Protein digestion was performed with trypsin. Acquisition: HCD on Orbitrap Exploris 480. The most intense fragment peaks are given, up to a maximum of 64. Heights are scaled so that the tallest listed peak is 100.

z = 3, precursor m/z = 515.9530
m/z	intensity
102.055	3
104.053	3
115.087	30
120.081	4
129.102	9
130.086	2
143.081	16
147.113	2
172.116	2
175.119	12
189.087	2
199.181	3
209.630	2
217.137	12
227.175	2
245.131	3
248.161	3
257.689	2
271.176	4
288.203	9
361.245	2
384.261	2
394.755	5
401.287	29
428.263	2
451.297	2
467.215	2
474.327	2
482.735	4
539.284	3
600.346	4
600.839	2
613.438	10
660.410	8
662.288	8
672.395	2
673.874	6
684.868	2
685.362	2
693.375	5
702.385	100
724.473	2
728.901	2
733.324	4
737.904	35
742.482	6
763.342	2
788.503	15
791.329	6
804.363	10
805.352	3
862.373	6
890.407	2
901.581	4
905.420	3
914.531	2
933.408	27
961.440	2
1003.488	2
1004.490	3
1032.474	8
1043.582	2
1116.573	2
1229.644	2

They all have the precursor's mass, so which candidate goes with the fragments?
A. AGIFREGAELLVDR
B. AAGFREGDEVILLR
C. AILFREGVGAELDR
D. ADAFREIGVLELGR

Chosen: B (AAGFREGDEVILLR). Count of matched b and y ions: 2 for A, 16 for B, 2 for C and 2 for D.

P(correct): 99%
Assigned peaks: 175.119 is y(1), 288.203 is y(2), 401.287 is y(3), 257.689 is y(4) 2+, 613.438 is y(5), 742.482 is y(6), 914.531 is y(8), 1043.582 is y(9), 600.346 is y(10) 2+, 673.874 is y(11) 2+, 702.385 is y(12) 2+, 737.904 is y(13) 2+, 143.081 is b(2), 804.363 is b(8), 933.408 is b(9), 1032.474 is b(10), 271.176 is y(2)-NH3, 384.261 is y(3)-NH3, 724.473 is y(6)-H2O, 693.375 is y(12)-H2O 2+, 728.901 is y(13)-H2O 2+, 115.087 is a(2), 199.181 is int IL-CO, 227.175 is int IL, 102.055 is imm. E, 120.081 is imm. F
Likely co-fragmented peptide: MIKWILTK (2+, m/z 516.82): 147.113 is y(1), 245.131 is b(2), 248.161 is y(2), 361.245 is y(3), 474.327 is y(4), 660.410 is y(5), 788.503 is y(6), 901.581 is y(7)